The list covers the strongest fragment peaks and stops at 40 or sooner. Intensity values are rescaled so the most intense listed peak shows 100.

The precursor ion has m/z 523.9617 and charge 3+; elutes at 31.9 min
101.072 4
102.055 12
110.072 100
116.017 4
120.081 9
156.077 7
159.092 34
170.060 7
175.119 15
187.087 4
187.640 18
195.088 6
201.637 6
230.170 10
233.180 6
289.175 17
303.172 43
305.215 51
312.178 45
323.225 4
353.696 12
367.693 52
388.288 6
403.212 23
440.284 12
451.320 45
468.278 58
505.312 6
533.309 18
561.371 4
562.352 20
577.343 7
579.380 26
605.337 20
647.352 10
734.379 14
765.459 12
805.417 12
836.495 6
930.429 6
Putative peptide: (tmtpro)-YHEAWQK(tmtpro) (firm)
Modified residues: a TMTpro tag on the N-terminus and a TMTpro tag on K7
Molecular formula: C61[13C]14H110N14[15N]4O18
Calculated monoisotopic mass: 1568.8597 Da
Error: +2.3 ppm
Backbone bonds with an ion: 6 of 6
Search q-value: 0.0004
Neutral mass: 1568.863 Da
Order taken from the database: none
Fragment annotation: 451.320 is y1, 579.380 is y2, 765.459 is y3, 836.495 is y4, 468.278 is b1, 605.337 is b2, 303.172 is b2 2+, 734.379 is b3, 367.693 is b3 2+, 805.417 is b4, 403.212 is b4 2+, 561.371 is y2-H2O, 562.352 is y2-NH3, 440.284 is a1, 577.343 is a2, 101.072 is imm. Q, 102.055 is imm. E, 110.072 is imm. H, 159.092 is imm. W, 305.215 is whole tag

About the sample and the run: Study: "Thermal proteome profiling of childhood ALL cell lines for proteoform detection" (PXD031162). The sample was taken from Homo sapiens. Sample details: material: cells; health: childhood B cell precursor acute lymphoblastic leukemia; extract: soluble protein after heat treatment; fraction: 55. Protease used: trypsin. Tandem mass spectra were obtained on Q Exactive HF by means of HCD fragmentation.